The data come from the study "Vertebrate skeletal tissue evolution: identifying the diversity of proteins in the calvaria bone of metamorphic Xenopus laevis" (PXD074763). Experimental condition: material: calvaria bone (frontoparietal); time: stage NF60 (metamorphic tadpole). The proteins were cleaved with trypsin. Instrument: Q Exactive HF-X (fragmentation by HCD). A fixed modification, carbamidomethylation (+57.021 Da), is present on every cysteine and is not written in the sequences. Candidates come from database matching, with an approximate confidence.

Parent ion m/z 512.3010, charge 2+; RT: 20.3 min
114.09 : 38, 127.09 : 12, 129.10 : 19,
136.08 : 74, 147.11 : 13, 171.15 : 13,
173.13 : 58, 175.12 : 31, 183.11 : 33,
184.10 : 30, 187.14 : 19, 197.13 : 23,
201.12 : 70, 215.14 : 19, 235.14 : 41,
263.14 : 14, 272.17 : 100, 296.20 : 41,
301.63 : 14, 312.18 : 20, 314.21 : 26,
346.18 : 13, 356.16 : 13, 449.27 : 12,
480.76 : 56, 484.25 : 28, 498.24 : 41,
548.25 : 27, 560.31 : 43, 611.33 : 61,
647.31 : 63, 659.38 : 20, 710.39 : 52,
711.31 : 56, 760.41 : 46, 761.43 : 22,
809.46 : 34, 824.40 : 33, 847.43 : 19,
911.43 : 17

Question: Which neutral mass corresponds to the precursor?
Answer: 1022.587 Da, i.e. (m/z − 1.00728) × 2.

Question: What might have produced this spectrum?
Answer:
1) LTVVLGEHR [99%]

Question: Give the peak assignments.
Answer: 175.12 (y1), 312.18 (y2), 498.24 (y4), 611.33 (y5), 710.39 (y6), 809.46 (y7), 215.14 (b2), 314.21 (b3), 197.13 (b2-H2O), 296.20 (b3-H2O), 187.14 (a2)

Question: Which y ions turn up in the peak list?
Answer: y1, y2, y4, y5, y6 and y7.